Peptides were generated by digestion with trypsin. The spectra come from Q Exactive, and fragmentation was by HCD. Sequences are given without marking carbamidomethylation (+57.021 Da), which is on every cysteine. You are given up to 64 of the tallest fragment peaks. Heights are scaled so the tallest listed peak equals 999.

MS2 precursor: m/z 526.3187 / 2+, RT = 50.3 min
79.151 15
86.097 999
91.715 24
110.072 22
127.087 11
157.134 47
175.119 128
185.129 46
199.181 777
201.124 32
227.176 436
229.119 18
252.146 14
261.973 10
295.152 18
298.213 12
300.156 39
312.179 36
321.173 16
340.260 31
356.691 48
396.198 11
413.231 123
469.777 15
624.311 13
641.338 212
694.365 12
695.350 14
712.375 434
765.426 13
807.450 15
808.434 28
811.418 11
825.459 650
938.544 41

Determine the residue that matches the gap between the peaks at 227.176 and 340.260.
The gap is 113.084, which matches leucine or isoleucine (L/I), residue mass 113.084.

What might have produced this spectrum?
1) IIIADLTHR - 0.99

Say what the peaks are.
86.097: imm(L/I)
199.181: a2
825.459: y7
227.176: b2
712.375: y6
641.338: y5
175.119: y1
413.231: y3
356.691: y6^2
157.134: int. IA-28
185.129: int. IA
938.544: y8
300.156: int. IAD
312.179: y2
201.124: int. DL-28
340.260: b3
808.434: y7-17
110.072: imm(H)
295.152: y2-17
229.119: int. DL
321.173: y5^2
807.450: y7-18
469.777: y8^2
695.350: y6-17
624.311: y5-17
298.213: int. IIA
694.365: y6-18
396.198: y3-17

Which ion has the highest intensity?
m/z 86.097 is labelled imm(L/I), which refers to the immonium ion of leucine or isoleucine.